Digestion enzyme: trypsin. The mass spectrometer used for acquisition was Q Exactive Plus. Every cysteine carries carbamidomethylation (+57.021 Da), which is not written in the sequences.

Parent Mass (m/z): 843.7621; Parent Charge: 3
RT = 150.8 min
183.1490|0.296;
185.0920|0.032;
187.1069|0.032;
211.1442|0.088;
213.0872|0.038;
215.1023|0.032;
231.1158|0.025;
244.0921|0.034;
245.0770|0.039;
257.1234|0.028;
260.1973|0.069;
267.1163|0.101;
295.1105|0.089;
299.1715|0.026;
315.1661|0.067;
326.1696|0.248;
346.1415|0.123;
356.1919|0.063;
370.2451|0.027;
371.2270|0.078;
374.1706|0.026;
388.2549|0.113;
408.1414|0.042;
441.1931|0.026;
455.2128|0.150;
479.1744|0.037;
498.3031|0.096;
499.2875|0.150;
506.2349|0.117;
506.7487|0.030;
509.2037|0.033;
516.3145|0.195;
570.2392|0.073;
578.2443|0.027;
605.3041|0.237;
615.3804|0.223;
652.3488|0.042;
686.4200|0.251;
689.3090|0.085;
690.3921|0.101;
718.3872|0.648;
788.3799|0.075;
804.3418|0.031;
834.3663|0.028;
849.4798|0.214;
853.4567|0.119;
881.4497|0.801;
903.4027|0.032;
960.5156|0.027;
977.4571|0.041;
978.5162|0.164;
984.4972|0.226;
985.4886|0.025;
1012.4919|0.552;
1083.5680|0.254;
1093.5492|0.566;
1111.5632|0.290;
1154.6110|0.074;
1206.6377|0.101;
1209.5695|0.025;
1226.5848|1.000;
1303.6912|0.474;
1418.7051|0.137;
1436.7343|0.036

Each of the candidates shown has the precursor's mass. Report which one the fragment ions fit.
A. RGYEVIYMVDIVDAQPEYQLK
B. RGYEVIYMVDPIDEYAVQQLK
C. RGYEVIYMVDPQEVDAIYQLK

Option: B; peptide: RGYEVIYMVDPIDEYAVQQLK. Matched b and y ions by option: 13 for A, 21 for B and 14 for C.

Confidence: near certain, 99%
Fragment assignments: 260.1973 = y2; 388.2549 = y3; 516.3145 = y4; 615.3804 = y5; 686.4200 = y6; 849.4798 = y7; 978.5162 = y8; 1093.5492 = y9; 1206.6377 = y10; 1303.6912 = y11; 652.3488 = y11++; 1418.7051 = y12; 506.2349 = b4; 605.3041 = b5; 718.3872 = b6; 881.4497 = b7; 1012.4919 = b8; 506.7487 = b8++; 1111.5632 = b9; 1226.5848 = b10; 1436.7343 = b12; 370.2451 = y3-H2O; 371.2270 = y3-NH3; 498.3031 = y4-H2O; 499.2875 = y4-NH3; 960.5156 = y8-H2O; 1209.5695 = b10-NH3; 690.3921 = a6; 853.4567 = a7; 984.4972 = a8; 1083.5680 = a9; 183.1490 = int(PI-CO); 185.0920 = int(DP-CO); 187.1069 = int(VD-CO); 211.1442 = int(PI); 213.0872 = int(DP); 215.1023 = int(VD); 231.1158 = int(MV); 245.0770 = int(DE); 257.1234 = int(QQ); 267.1163 = int(YM-CO); 295.1105 = int(YM); 299.1715 = int(AVQ); 326.1696 = int(DPI); 346.1415 = int(MVD); 356.1919 = int(VQQ); 408.1414 = int(DEY); 455.2128 = int(PIDE); 479.1744 = int(DEYA); 509.2037 = int(YMVD); 689.3090 = int(PIDEYA)